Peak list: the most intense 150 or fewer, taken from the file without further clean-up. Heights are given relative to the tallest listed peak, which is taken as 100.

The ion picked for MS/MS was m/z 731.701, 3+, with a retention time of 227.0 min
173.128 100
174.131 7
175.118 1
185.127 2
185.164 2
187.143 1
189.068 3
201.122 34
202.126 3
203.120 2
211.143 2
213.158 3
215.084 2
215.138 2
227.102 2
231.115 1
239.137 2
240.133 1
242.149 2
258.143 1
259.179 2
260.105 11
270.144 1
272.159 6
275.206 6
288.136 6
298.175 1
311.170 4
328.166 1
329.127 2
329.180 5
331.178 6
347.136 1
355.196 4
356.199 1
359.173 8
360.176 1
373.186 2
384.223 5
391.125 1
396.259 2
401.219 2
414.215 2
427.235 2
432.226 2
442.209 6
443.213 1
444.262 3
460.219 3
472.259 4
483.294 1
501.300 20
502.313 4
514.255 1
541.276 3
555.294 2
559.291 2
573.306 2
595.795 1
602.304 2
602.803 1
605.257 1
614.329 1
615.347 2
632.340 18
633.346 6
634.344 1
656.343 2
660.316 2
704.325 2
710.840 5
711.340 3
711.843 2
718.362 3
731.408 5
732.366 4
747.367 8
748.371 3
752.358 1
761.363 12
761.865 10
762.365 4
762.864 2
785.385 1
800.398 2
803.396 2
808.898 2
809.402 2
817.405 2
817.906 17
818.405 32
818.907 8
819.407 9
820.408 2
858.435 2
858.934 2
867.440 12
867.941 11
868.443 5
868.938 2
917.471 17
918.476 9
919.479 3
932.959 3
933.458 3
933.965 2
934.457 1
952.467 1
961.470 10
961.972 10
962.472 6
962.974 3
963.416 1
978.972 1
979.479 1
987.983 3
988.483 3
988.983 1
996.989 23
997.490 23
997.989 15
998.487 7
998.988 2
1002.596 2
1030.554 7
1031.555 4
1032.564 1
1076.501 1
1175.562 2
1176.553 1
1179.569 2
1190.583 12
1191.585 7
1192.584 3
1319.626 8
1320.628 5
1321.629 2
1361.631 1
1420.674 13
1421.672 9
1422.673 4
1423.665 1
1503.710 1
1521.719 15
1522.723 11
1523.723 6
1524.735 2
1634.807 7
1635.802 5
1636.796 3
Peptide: SIAGMVLTTEC[+57.0215]IVADMPEKK
Probability: 99%
Modifications: carbamidomethylation on C11 | Elemental formula: C93H161N23O31S3 | Calculated monoisotopic mass: 2192.0891 Da | Share of listed intensity explained: 87% | Backbone bonds with an ion: 16 of 19 | Cleavage: one end was not made by the enzyme
Labelled peaks: 173.128: a2, 174.131: a2 13C, 185.127: int(IA), 185.164: int(VL-CO), 187.143: int(LT-CO), 189.068: int(GM), 201.122: b2, 202.126: b2 13C, 203.120: int(MV-CO), 213.158: int(VL), 215.138: int(LT), 227.102: int(PE), 231.115: int(MV), 240.133: int(EK-H2O), 242.149: y4-H2O^2+, 258.143: int(EK), 260.105: int(AGM), 272.159: b3, 275.206: y2, 288.136: int(GMV), 311.170: b4-H2O, 329.180: b4, 355.196: int(PEK), 356.199: int(PEK) 13C, 359.173: int(AGMV), 360.176: int(AGMV) 13C, 373.186: int(C[+57.0215]IV), 391.125: int(TEC[+57.0215]), 401.219: int(GMVL), 432.226: a5, 442.209: b5-H2O, 443.213: b5-H2O 13C, 460.219: b5, 483.294: y4-H2O, 501.300: y4, 541.276: b6-H2O, 559.291: b6, 595.795: y10^2+, 614.329: y5-H2O, 632.340: y5, 633.346: y5 13C, 634.344: y5 13C2, 660.316: y11^2+, 710.840: y12^2+, 711.340: y12^2+ 13C, 711.843: y12^2+ 13C2, 747.367: y6, 748.371: y6 13C, 752.358: y13-H2O^2+, 761.363: y13^2+, 761.865: y13^2+ 13C, 762.365: y13^2+ 13C2, 762.864: y13^2+ 13C3, 800.398: y7-H2O, 808.898: y14-H2O^2+, 809.402: y14-H2O^2+ 13C, 817.906: y14^2+, 818.405: y7, 819.407: y7 13C, 820.408: y7 13C2, 858.435: y15-H2O^2+, 858.934: y15-H2O^2+ 13C, 867.440: y15^2+, 867.941: y15^2+ 13C, 868.443: y15^2+ 13C2, 868.938: y15^2+ 13C3, 917.471: y8, 918.476: y8 13C, 919.479: y8 13C2, 932.959: y16^2+, 933.458: y16^2+ 13C, 933.965: y16^2+ 13C2, 952.467: y17-H2O^2+, 961.470: y17^2+, 961.972: y17^2+ 13C, 962.472: y17^2+ 13C2, 962.974: y17^2+ 13C3, 987.983: y18-H2O^2+, 988.483: y18-H2O^2+ 13C, 988.983: y18-H2O^2+ 13C2, 996.989: y18^2+, 997.490: y18^2+ 13C, 997.989: y18^2+ 13C2, 998.487: y18^2+ 13C3, 1030.554: y9, 1031.555: y9 13C, 1032.564: y9 13C2, 1190.583: y10, 1191.585: y10 13C, 1192.584: y10 13C2, 1319.626: y11, 1320.628: y11 13C, 1321.629: y11 13C2, 1420.674: y12, 1421.672: y12 13C, 1422.673: y12 13C2, 1423.665: y12 13C3, 1503.710: y13-H2O, 1521.719: y13, 1522.723: y13 13C, 1523.723: y13 13C2, 1524.735: y13 13C3, 1634.807: y14, 1635.802: y14 13C, 1636.796: y14 13C2

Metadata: Digest: trypsin. Which instrument and fragmentation? Q Exactive and HCD.